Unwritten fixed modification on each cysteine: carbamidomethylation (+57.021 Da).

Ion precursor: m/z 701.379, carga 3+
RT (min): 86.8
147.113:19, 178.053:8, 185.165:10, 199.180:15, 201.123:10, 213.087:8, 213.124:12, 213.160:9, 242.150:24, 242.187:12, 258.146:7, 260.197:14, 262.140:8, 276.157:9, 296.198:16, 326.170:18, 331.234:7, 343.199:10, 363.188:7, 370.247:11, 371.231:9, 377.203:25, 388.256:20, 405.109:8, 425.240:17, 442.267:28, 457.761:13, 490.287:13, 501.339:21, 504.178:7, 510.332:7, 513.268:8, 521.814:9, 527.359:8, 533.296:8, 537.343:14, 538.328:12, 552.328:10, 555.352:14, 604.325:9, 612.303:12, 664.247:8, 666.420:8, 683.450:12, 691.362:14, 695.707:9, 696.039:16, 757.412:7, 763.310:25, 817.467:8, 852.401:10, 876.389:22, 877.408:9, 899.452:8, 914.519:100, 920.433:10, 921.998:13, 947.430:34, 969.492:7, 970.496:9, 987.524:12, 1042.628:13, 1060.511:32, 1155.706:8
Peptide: KMCDEVIALKPDLVITEK [confident]
Mods: only the fixed ones; Bonds covered: 13 of 17; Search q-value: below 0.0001; Residues the ladder does not order: C3-E5, D12-V14
Explained peaks:
  147.113 y1
  185.165 int VI-CO
  213.087 int PD
  213.160 int VI
  242.187 int LK
  258.146 y2-H2O
  276.157 y2
  326.170 int PDL
  377.203 y3
  405.109 int CDE
  425.240 int PDLV
  457.761 y8++
  490.287 y4
  504.178 int CDEV
  521.814 y9++
  538.328 int PDLVI
  664.247 b5
  695.707 precursor-NH3+++
  696.039 precursor-NH3+++ 13C
  763.310 b6
  817.467 y7
  876.389 b7
  914.519 y8
  921.998 y16++
  947.430 b8
  969.492 b17-H2O++
  987.524 y17++
  1042.628 y9
  1060.511 b9
  1155.706 y10

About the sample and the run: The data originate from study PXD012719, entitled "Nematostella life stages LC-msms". The specimen is from Nematostella vectensis. enzyme=trypsin. Spectra from Q Exactive, fragmentation method HCD.